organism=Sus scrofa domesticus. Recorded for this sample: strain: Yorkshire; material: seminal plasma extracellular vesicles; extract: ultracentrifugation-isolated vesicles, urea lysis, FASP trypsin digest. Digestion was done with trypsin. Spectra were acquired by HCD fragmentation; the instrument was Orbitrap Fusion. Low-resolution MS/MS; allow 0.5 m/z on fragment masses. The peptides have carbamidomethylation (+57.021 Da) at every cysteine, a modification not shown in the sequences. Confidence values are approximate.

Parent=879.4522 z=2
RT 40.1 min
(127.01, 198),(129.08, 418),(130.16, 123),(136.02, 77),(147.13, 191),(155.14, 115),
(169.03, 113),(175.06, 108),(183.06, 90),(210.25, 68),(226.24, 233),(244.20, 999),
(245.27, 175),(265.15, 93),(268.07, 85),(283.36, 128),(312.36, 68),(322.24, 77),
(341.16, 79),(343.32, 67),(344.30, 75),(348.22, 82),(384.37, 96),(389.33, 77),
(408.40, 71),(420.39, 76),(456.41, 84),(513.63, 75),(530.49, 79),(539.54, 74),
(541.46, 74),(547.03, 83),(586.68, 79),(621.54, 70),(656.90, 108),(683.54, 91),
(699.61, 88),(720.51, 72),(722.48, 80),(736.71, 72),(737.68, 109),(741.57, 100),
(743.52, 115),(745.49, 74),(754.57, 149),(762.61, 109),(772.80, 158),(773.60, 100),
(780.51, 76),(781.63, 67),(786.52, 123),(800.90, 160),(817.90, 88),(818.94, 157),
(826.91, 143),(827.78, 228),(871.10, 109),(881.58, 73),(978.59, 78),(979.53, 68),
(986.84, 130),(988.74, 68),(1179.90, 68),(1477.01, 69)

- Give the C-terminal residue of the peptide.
  Lysine [K].

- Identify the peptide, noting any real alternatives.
  GPKTECVWTLQVDPK
Confidence: 99%
Also possible: none

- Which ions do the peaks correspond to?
  244.20 y2
129.08 y1-H2O
226.24 y2-H2O
147.13 y1
754.57 b7-H2O
986.84 y8
283.36 b3
155.14 b2
384.37 b4
265.15 b3-H2O
699.61 y6
530.49 b9++
586.68 y5
513.63 b5

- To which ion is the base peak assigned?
  What appears at m/z 244.20 is y2, namely the last 2 residues (PK), charge 1+.